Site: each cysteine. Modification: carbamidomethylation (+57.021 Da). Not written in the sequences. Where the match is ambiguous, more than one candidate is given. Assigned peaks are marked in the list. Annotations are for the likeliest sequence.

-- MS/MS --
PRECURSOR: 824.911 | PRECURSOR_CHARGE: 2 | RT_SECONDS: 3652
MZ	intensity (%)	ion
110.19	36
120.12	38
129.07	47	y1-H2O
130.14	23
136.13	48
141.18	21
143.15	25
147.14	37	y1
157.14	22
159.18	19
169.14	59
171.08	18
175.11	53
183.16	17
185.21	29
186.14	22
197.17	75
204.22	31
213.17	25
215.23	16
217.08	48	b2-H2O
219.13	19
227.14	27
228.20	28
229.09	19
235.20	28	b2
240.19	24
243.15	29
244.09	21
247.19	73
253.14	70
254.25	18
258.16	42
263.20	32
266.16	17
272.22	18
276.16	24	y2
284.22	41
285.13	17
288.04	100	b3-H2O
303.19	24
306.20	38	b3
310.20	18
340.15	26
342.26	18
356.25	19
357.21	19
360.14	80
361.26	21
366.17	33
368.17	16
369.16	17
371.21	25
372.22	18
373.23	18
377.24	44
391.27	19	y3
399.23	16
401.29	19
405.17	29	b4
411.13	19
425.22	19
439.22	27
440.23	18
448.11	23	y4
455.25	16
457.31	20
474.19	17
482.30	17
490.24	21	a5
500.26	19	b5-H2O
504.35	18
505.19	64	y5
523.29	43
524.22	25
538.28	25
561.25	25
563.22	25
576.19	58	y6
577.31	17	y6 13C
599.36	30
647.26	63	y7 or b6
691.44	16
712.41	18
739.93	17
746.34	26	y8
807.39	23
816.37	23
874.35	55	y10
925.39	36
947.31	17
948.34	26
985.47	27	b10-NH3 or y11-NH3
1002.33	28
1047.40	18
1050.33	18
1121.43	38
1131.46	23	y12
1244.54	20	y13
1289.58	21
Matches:
#1 FSAVLEQGAVAAGGDEK (confidence 99%)
Mods: none
Calculated monoisotopic mass: 1647.8104 Da
Intensity explained: 27%
Neutral mass: 1647.807 Da

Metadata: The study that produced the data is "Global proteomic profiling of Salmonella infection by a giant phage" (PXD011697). Sample from Salmonella phage SPN3US. Experimental condition: material: cells; medium: M9CA medium with glucose. Protein cleavage by trypsin. Instrument used: Orbitrap Fusion Lumos. Fragment tolerance: 0.5 m/z.